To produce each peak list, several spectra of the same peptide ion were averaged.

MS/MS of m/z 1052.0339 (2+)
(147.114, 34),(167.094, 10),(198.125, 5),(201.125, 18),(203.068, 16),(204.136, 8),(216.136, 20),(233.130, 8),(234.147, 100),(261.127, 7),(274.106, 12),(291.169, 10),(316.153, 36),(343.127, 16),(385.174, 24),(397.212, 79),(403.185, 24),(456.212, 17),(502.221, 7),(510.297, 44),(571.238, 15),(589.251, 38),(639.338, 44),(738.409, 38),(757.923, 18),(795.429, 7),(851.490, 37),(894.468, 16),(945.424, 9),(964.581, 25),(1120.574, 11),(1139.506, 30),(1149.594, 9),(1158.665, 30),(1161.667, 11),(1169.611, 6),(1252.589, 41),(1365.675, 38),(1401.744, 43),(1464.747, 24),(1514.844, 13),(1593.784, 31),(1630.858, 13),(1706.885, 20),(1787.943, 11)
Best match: SDLSADINEH[+57.0215]LIVELYSK (confidence 99%)
Mods: carbamidomethylation on H10
Chemical formula: C92H147N23O33
Matched intensity: 88%
Backbone bonds with an ion: 14 of 17
Residues the ladder does not order: S1-D2, A5-D6, N8-E9
Explained peaks: {"147.114": "y1", "201.125": "internal-LS", "203.068": "b2", "216.136": "y2-H2O", "234.147": "y2", "274.106": "internal-SAD", "316.153": "b3", "385.174": "b4-H2O", "397.212": "y3", "403.185": "b4", "456.212": "b5-H2O", "510.297": "y4", "571.238": "b6-H2O", "589.251": "b6", "639.338": "y5", "738.409": "y6", "757.923": "y12++", "851.490": "y7", "894.468": "y15++", "945.424": "b9", "964.581": "y8", "1139.506": "b10", "1158.665": "y9", "1252.589": "b11", "1365.675": "b12", "1401.744": "y11", "1464.747": "b13", "1514.844": "y12", "1593.784": "b14", "1706.885": "b15", "1787.943": "y15"}

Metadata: Taxon: Escherichia coli. Ions fragmented via HCD.